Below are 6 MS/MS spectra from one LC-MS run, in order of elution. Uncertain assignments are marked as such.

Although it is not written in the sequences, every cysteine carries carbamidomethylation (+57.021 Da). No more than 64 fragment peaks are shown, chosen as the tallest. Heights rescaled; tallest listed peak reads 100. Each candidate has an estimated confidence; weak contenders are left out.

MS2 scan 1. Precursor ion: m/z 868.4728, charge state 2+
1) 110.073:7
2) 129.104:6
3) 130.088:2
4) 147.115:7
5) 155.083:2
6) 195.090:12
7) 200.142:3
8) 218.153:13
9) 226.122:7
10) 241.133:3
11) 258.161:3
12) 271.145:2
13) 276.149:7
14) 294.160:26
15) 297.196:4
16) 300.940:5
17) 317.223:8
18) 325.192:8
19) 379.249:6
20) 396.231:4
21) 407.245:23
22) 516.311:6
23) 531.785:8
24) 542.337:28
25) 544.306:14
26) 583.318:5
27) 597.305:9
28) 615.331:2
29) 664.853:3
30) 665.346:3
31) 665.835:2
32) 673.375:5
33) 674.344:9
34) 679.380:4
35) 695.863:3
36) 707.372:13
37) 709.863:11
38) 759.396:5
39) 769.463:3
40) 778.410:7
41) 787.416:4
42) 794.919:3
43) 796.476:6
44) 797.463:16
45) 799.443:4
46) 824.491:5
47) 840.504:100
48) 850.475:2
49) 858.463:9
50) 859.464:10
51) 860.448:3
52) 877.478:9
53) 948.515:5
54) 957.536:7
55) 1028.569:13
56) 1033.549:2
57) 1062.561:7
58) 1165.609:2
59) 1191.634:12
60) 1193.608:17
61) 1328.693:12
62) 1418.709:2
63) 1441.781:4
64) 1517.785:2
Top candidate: HGVIHYAVANMPGAVAK at M+1
Assignment confidence: near certain
Calculated monoisotopic mass: 1733.9035 Da
Matched intensity: 70%
Neutral mass: 1734.931 Da (M+1 peak)
Fragment assignments: y1 at 147.115; y2 at 218.153; y3 at 317.223; y6 at 542.337; y7 at 673.375; y8 at 787.416; y9 at 858.463; y10 at 957.536; y11 at 1028.569; y12 at 1191.634; y13 at 1328.693; y13^2 at 664.853; y14 at 1441.781; y16^2 at 799.443; b2 at 195.090; b3 at 294.160; b4 at 407.245; b5 at 544.306; b6 at 707.372; b7 at 778.410; b8 at 877.478; b9 at 948.515; b10 at 1062.561; b10^2 at 531.785; b11 at 1193.608; b11^2 at 597.305; b13^2 at 674.344; b14 at 1418.709; b14^2 at 709.863; b15 at 1517.785; b15^2 at 759.396; b16^2 at 794.919; y1-H2O at 129.104; y1-NH3 at 130.088; y2-H2O at 200.142; b3-H2O at 276.149; b8-H2O at 859.464; b13-NH3^2 at 665.835; a4 at 379.249; a5 at 516.311; a6 at 679.380; a11 at 1165.609; internal-PG at 155.083; internal-PGA at 226.122; internal-PGAV at 325.192; internal-PGAVA at 396.231; imm. H at 110.073

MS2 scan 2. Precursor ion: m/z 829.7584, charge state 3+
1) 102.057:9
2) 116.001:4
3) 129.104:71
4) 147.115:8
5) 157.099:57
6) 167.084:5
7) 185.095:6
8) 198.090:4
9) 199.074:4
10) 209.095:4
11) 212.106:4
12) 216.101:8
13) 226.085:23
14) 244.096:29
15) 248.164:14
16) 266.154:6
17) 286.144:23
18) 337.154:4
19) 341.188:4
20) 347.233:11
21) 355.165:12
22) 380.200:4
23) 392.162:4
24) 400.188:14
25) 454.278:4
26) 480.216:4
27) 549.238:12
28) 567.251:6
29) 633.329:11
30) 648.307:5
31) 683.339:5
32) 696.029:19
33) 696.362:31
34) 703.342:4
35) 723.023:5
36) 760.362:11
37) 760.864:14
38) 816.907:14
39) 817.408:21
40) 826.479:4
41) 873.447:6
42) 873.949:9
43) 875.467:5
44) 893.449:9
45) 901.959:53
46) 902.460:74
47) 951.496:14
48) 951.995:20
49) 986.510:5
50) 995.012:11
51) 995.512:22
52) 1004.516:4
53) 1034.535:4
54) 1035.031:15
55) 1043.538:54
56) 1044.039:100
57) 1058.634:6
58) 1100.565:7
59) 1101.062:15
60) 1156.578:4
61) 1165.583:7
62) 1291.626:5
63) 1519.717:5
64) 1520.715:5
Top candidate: GVENPSVGLLNNGTEENKGNDVTK at M+2
Assignment confidence: near certain
Calculated monoisotopic mass: 2484.2092 Da
Matched intensity: 86%
Neutral mass: 2486.253 Da (M+2 peak)
Fragment assignments: y1 at 147.115; y2 at 248.164; y3 at 347.233; y6 at 633.329; y8 at 875.467; y9 at 1004.516; y12 at 1291.626; y13^2 at 703.342; y14 at 1519.717; y14^2 at 760.362; y15^2 at 816.907; y16^2 at 873.447; y17^2 at 901.959; y18^2 at 951.496; y19^2 at 995.012; y20^2 at 1043.538; y21^2 at 1100.565; b2 at 157.099; b3 at 286.144; b4 at 400.188; b7 at 683.339; y9-H2O at 986.510; y17-NH3^2 at 893.449; y20-H2O^2 at 1034.535; y20-NH3^2 at 1035.031; y22-NH3^2 at 1156.578; b5-NH3 at 480.216; b6-NH3 at 567.251; a2 at 129.104; internal-PS-H2O at 167.084; internal-PS at 185.095; internal-NP at 212.106; internal-EN-CO at 216.101; internal-EN-H2O at 226.085; internal-EN at 244.096; internal-PSVG at 341.188; imm. E at 102.057; y14^2 isotope at 760.864; y15^2 isotope at 817.408; y16^2 isotope at 873.949; y17^2 isotope at 902.460; y18^2 isotope at 951.995; y19^2 isotope at 995.512; y20^2 isotope at 1044.039; y21^2 isotope at 1101.062; y14 isotope at 1520.715

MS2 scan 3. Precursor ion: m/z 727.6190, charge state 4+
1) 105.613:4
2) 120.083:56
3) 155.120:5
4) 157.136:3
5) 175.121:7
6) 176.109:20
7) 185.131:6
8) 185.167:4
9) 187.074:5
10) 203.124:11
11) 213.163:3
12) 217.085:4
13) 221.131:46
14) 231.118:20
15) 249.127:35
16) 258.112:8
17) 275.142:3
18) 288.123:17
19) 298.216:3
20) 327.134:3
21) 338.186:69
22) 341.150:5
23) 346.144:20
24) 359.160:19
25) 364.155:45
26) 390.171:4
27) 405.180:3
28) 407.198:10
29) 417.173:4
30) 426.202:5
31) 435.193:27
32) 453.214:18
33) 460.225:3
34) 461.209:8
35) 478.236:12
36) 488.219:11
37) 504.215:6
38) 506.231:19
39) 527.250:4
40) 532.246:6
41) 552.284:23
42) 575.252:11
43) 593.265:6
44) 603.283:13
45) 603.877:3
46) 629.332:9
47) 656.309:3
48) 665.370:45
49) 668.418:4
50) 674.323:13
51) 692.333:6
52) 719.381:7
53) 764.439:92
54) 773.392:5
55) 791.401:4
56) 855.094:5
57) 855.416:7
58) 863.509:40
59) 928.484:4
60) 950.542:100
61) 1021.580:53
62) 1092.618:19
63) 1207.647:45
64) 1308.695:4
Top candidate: unassigned
Neutral mass: 2906.447 Da

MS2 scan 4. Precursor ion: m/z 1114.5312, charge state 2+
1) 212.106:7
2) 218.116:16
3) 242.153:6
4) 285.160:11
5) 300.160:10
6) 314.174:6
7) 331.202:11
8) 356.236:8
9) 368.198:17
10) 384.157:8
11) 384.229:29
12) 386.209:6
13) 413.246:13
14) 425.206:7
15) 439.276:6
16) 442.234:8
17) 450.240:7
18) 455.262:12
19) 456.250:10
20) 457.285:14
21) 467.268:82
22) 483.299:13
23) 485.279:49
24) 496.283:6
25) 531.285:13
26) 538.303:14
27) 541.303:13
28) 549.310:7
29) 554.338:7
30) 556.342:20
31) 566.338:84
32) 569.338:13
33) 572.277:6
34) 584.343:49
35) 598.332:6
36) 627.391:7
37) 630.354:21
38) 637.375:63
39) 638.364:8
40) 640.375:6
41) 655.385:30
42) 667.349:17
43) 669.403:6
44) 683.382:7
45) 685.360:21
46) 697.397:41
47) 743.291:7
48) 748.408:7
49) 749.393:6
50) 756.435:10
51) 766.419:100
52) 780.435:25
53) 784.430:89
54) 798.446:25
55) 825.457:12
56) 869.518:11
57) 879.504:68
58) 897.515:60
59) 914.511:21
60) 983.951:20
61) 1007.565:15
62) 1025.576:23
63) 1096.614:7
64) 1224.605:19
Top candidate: IFPNGDETEPNEAGLAFYDK at M+1
Assignment confidence: toss-up
Neutral mass: 2227.048 Da (M+1 peak)
Fragment assignments: y3 at 425.206; y4 at 572.277; y11 at 1224.605; y18^2 at 983.951

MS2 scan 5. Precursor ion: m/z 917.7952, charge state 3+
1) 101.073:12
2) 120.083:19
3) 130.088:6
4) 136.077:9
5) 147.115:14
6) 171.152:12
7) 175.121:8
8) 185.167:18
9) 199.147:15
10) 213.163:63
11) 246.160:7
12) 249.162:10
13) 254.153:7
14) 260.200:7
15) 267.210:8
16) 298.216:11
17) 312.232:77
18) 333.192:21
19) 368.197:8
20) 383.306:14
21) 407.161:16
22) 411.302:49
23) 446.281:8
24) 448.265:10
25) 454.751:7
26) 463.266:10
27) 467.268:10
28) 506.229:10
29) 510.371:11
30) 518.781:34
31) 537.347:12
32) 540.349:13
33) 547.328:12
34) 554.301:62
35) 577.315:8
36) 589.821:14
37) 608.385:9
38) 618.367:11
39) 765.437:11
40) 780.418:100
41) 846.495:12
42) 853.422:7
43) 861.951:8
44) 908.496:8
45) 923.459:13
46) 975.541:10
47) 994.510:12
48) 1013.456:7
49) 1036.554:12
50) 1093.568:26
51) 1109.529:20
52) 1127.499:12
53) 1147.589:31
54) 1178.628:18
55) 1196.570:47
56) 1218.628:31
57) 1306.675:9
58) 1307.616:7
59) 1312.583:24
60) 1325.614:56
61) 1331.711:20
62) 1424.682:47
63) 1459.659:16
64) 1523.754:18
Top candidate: VPIAGVAGDQQAALFGQNCFEEGMIK at M+1
Assignment confidence: near certain
Calculated monoisotopic mass: 2749.3204 Da
Matched intensity: 16%
Neutral mass: 2750.364 Da (M+1 peak)
Fragment assignments: y1 at 147.115; y2 at 260.200; y4 at 448.265; y5 at 577.315; y7 at 853.422; y8 at 1013.456; y9 at 1127.499; y11 at 1312.583; y12 at 1459.659; b6 at 537.347; b7 at 608.385; b10 at 908.496; b11 at 1036.554; b13 at 1178.628; y1-NH3 at 130.088; imm. Q at 101.073; imm. F at 120.083

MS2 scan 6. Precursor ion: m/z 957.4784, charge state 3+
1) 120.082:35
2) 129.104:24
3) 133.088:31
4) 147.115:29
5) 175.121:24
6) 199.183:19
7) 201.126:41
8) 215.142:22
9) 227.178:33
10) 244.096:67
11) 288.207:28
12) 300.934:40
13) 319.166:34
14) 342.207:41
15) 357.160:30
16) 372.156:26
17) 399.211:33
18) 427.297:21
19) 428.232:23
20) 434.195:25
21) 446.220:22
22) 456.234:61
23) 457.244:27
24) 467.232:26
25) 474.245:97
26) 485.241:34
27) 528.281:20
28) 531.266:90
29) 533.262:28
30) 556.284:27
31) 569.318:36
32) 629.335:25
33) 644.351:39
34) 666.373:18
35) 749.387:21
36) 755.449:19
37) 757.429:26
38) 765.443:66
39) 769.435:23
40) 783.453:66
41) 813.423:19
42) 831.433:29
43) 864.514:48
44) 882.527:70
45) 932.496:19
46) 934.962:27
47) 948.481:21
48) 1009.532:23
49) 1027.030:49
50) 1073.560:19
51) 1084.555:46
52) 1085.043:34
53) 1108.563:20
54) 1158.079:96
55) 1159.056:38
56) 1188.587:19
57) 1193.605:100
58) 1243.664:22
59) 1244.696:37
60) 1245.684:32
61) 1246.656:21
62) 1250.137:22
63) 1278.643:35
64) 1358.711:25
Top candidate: GADAGLAFDGD[Dehydrated]GDRVIAVDELGQIVDGDK
Assignment confidence: long shot
Not ruled out: GADAGLAFDGDGD[Dehydrated]RVIAVDELGQIVDGDK (long shot)
The peaks do not settle the modification site.
Neutral mass: 2869.413 Da
Fragment assignments, taking the likeliest candidate: y1 at 147.115; y3 at 319.166; y4 at 434.195; y5 at 533.262; y8 at 831.433; y10 at 1073.560; y11 at 1188.587; y13 at 1358.711; y20^2 at 1027.030; y21^2 at 1084.555; y22^2 at 1158.079; y23^2 at 1193.605; y24^2 at 1250.137; y25^2 at 1278.643; b3 at 244.096; b5 at 372.156; b6 at 485.241; b7 at 556.284; y1-H2O at 129.104; y8-H2O at 813.423; y10-H2O^2 at 528.281; b6-H2O at 467.232; a6 at 457.244; internal-GDRV at 428.232; imm. F at 120.082

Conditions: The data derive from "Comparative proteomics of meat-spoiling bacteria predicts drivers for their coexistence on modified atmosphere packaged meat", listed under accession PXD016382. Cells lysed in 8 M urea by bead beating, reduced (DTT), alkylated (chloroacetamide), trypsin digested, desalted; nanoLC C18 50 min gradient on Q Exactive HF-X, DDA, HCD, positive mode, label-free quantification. Sample details: material: bacterial cells; medium: meat simulation medium; time: exponential growth phase. Protease used: trypsin. Measured on Q Exactive HF-X (HCD).